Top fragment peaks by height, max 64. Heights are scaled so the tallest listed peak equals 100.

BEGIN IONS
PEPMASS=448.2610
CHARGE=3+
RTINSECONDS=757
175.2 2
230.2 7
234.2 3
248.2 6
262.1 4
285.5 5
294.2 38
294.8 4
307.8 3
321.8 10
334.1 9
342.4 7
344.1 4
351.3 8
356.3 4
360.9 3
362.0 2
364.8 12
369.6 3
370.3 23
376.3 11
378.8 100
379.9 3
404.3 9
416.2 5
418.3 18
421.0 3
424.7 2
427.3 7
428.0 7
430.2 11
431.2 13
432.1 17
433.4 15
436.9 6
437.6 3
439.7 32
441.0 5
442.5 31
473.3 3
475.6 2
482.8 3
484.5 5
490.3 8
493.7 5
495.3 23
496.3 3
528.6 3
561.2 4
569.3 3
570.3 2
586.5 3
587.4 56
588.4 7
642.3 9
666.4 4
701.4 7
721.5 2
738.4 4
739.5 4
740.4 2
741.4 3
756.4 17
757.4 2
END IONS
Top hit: [TMT6plex]-QHFNPNK[TMT6plex]
Assignment confidence: 99%
Next best: n/a
Modifications: a TMT 6/10/11-plex tag on the N-terminus and a TMT 6/10/11-plex tag on K7; Chemical formula: C55[13C]8H97N15[15N]2O15; Theoretical neutral mass: 1341.7559 Da; Precursor mass error: +3.9 ppm; Backbone bonds with an ion: 5 of 6; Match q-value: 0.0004; Species: Mus musculus; Precursor neutral mass: 1341.761 Da; Order taken from the database: Q1-H2
Explained peaks:
ion	m/z
b4^2	378.8
y3	587.4
y3^2	294.2
precursor-H2O^3	442.5
b2	495.3
b5-H2O^2	418.3
b4	756.4
y1	376.3
b3^2	321.8
b3	642.3
y2	490.3
y4^2	351.3
b5^2	427.3
y3 isotope	588.4
y4	701.4
b4-H2O	738.4
y3-H2O	569.3
b2 isotope	496.3
y2-NH3	473.3
y5^2	424.7
b4 isotope	757.4

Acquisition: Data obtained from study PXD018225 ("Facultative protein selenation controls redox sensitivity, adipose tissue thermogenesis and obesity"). The sample originates from Mus musculus. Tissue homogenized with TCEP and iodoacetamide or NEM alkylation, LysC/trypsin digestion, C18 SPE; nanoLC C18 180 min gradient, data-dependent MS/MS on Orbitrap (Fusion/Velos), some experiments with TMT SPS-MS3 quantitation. Digest: trypsin. Precursors were fragmented using CID; instrument: LTQ Orbitrap Velos. Fragment m/z values are accurate only to about 0.5.